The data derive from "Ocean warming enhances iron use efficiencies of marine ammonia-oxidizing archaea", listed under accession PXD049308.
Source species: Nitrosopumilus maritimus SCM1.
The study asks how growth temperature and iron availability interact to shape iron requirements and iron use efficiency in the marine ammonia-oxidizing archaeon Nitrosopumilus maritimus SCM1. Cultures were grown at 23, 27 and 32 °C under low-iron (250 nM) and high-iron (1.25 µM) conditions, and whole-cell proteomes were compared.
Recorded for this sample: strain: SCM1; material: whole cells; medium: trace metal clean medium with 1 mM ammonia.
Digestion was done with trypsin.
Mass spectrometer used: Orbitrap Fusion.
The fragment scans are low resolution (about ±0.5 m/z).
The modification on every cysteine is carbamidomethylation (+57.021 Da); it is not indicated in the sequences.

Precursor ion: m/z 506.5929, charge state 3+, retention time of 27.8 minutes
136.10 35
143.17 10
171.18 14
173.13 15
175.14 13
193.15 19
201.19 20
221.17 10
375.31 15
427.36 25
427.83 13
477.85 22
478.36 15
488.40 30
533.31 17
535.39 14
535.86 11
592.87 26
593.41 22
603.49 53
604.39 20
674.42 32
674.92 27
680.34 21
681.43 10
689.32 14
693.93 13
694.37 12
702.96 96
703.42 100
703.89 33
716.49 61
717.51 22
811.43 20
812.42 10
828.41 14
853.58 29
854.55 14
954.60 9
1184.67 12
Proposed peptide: IGYDDTHIDILSR
Chance of being right: 0.99
Runners-up: n/a
Error: +3.1 ppm
Explained intensity: 58%
Cleavages seen: 11 of 12
Species: Nitrosopumilus maritimus
Order not shown by the fragments: L11-S12
Ions assigned:
175.14  y1
375.31  y3
488.40  y4
603.49  y5
716.49  y6
853.58  y7
427.36  y7(2+)
954.60  y8
477.85  y8(2+)
535.39  y9(2+)
1184.67  y10
592.87  y10(2+)
674.42  y11(2+)
702.96  y12(2+)
171.18  b2
693.93  y12-18(2+)
143.17  a2
136.10  Imm-Y
604.39  y5 M+1
717.51  y6 M+1
854.55  y7 M+1